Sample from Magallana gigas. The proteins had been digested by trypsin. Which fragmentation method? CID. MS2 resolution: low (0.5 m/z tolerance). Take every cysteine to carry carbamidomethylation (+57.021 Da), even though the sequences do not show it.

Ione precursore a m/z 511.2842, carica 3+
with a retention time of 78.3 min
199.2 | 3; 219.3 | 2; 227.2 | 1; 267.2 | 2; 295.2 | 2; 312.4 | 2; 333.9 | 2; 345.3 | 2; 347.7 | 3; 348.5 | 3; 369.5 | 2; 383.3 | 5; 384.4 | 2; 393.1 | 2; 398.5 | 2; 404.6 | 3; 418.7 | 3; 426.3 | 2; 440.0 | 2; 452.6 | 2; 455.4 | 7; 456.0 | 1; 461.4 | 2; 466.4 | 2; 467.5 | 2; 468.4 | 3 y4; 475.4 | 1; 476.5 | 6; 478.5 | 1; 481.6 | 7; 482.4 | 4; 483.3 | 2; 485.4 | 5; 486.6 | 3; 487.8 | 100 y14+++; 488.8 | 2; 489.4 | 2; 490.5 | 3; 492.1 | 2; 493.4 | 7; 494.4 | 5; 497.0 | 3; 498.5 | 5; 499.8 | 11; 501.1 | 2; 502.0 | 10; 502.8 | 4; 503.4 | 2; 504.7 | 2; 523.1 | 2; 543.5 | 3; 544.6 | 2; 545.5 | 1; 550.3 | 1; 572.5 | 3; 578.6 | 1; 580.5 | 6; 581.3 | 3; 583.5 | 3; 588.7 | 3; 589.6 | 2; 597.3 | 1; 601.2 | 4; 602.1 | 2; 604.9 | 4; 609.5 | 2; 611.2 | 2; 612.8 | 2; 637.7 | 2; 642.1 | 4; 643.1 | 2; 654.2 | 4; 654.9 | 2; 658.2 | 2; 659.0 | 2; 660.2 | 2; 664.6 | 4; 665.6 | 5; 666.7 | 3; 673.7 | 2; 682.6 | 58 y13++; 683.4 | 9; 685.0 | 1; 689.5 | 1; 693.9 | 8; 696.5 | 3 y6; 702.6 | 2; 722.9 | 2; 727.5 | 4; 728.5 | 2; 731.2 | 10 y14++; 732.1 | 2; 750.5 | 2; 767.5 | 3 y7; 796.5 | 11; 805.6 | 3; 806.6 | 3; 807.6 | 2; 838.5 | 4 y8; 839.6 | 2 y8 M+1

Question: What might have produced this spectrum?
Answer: APGFAHLAALDHIAK
How sure: 0.99
Also possible: none close

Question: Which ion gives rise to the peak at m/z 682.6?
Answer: m/z 682.6 corresponds to y13++, i.e. the last 13 residues (GFAHLAALDHIAK), charge 2+.

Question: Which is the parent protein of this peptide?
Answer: Complex I-49kD (CGI_10009185, K1Q812), residues 404 to 418; the same sequence is also encoded elsewhere (other genes: 5).

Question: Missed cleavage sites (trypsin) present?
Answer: Zero missed sites.

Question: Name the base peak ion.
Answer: The signal at m/z 487.8 corresponds to y14+++, namely the last 14 residues (PGFAHLAALDHIAK), charge 3+.